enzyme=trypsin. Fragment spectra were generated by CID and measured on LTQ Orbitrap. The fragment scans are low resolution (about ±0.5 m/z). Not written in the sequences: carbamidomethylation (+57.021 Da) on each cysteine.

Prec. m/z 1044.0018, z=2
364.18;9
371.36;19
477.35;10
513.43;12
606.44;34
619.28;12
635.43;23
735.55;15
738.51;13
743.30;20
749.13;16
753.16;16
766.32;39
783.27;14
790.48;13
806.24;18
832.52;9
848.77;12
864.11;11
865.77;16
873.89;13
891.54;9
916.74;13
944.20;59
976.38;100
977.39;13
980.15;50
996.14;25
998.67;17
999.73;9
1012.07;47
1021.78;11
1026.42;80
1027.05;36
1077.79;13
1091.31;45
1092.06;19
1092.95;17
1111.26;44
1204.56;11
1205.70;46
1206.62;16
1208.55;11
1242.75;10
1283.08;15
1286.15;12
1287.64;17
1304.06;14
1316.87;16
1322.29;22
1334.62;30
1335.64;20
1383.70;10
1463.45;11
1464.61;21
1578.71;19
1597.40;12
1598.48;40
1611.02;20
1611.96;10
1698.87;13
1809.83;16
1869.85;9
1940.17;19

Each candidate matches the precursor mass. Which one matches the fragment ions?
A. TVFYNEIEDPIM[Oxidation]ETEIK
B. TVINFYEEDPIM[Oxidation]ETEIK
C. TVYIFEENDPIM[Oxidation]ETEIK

Chosen: C (TVYIFEENDPIM[Oxidation]ETEIK). Matched b and y ions: 10 for A, 11 for B and 18 for C.

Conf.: 99%
Ion assignments: 619.28 -> y5; 766.32 -> y6; 976.38 -> y8; 1091.31 -> y9; 1205.70 -> y10; 1334.62 -> y11; 1463.45 -> y12; 944.20 -> y15²⁺; 364.18 -> b3; 477.35 -> b4; 753.16 -> b6; 1111.26 -> b9; 1208.55 -> b10; 1597.40 -> b13; 1698.87 -> b14; 1869.85 -> y15-NH3; 606.44 -> b5-H2O; 1809.83 -> b15-H2O; 977.39 -> y8 isotope; 1206.62 -> y10 isotope; 1335.64 -> y11 isotope